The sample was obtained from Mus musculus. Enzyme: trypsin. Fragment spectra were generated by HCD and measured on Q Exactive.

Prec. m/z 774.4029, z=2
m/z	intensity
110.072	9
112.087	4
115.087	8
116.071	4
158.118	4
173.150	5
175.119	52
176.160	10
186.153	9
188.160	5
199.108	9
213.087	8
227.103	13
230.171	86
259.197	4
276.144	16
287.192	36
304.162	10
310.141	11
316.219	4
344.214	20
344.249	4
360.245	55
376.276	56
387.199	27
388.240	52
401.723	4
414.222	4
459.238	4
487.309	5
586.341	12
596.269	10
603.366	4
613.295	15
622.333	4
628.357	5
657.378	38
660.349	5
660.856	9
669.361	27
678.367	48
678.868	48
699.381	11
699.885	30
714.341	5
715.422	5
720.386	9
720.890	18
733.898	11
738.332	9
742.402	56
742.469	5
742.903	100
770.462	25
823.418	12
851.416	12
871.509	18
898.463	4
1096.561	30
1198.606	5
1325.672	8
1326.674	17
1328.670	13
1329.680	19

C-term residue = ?
R (arginine).

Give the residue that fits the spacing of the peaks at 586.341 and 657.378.
A residue mass of 71.037, that of alanine (A), matches the observed gap of 71.037.

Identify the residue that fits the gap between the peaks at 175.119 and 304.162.
Measured gap 129.043 versus residue mass 129.043: a match to glutamate (E).

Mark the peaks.
* 175.119 = y1
* 304.162 = y2
* 287.192 = b1
* 388.240 = b2
* 586.341 = b4
* 657.378 = b5
* 770.462 = b6
* 871.509 = b7
* 387.199 = y3-64
* 613.295 = y5-64
* 714.341 = y6-64
* 898.463 = y8-64
* 1096.561 = y10-64
* 259.197 = a1
* 360.245 = a2
* 742.469 = a6
* 742.402 = p-64^2
* 112.087 = immonium R-17
* 230.171 = intact tag
* 742.903 = p-64^2 M+1

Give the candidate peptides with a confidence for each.
(+229.16)-GTPTAITPEM(+15.99)ER (prob. 99%)

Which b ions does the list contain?
b1, b2, b4, b5, b6 and b7.

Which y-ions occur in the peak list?
y1 and y2.